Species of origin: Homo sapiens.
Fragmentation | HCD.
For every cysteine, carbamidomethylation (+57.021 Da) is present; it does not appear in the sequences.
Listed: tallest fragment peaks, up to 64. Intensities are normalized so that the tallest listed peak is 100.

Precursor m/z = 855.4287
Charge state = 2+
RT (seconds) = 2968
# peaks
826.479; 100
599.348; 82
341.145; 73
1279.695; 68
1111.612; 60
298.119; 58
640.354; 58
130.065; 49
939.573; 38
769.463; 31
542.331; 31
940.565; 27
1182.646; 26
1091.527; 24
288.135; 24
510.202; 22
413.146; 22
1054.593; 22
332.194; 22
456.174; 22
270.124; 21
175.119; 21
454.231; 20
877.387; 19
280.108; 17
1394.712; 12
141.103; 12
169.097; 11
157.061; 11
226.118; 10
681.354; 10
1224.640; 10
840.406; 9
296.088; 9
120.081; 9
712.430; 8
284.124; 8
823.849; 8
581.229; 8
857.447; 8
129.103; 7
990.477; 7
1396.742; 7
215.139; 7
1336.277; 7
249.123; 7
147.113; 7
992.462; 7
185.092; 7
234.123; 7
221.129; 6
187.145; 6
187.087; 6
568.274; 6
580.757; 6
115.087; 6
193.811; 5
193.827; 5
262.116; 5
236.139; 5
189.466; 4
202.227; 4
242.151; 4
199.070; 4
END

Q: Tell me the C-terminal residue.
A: That is lysine (K).

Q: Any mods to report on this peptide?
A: None to report.

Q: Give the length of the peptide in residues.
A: Residue count: 17.

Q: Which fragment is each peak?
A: 147.11 is y1; 332.19 is y3; 542.33 is y5; 599.35 is y6; 712.43 is y7; 769.46 is y8; 826.48 is y9; 939.57 is y10; 1054.59 is y11; 1111.61 is y12; 1182.65 is y13; 1279.70 is y14; 640.35 is y14²⁺; 1394.71 is y15; 129.10 is y1-H2O; 298.12 is b2-H2O; 413.15 is b3-H2O; 510.20 is b4-H2O; 581.23 is b5-H2O; 288.14 is a2; 141.10 is PA-CO internal; 169.10 is PA internal; 226.12 is PAG internal; 284.12 is DPA internal; 341.15 is DPAG internal; 454.23 is PAGDI internal

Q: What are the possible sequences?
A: EWDPAGDIGGLGPLGQK
Reliability: 0.99
Next best: none close

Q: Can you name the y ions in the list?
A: y1, y3, y5, y6, y7, y8, y9, y10, y11, y12, y13, y14 and y15.

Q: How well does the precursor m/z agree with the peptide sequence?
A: Referenced to the computed m/z of 855.4283, the error is +0.5 ppm.